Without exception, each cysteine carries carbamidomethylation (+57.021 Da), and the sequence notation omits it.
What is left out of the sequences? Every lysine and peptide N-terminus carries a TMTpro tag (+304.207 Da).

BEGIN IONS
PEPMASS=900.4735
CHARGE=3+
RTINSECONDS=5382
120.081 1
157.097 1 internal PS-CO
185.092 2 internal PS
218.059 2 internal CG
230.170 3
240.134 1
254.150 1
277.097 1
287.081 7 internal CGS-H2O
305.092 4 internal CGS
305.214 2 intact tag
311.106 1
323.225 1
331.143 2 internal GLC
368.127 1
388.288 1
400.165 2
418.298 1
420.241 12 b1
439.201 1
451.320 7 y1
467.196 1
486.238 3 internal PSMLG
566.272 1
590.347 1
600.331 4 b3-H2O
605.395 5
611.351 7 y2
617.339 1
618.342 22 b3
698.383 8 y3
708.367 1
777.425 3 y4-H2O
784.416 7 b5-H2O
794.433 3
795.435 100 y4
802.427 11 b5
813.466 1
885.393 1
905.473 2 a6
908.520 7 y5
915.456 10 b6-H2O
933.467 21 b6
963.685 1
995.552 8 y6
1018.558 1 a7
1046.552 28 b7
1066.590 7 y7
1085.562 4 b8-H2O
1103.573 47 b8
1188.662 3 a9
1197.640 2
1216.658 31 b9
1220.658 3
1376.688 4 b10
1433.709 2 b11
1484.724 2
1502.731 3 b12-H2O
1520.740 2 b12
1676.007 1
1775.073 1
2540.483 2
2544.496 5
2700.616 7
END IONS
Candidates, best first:
1. DPTPSMLGLCGSLASIPSCK: confident
Formula: C103[13C]14H197N25[15N]4O36S3
Share of listed intensity explained: 87%
Backbone bonds with an ion: 17 of 19
Neutral mass: 2698.399 Da
Order not fixed by the main ion series: P2-T3, P4-S5

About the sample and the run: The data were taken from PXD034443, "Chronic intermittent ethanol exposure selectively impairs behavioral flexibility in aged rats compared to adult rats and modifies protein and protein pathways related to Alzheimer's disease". Species sampled: Rattus norvegicus. Conditions of this sample: material: hippocampus; time: young adult (8 weeks old at start); tmt mix: ethanol gavage and water gavage rats; fraction: 11. enzyme=trypsin. The mass spectrometer used for acquisition was Q Exactive HF.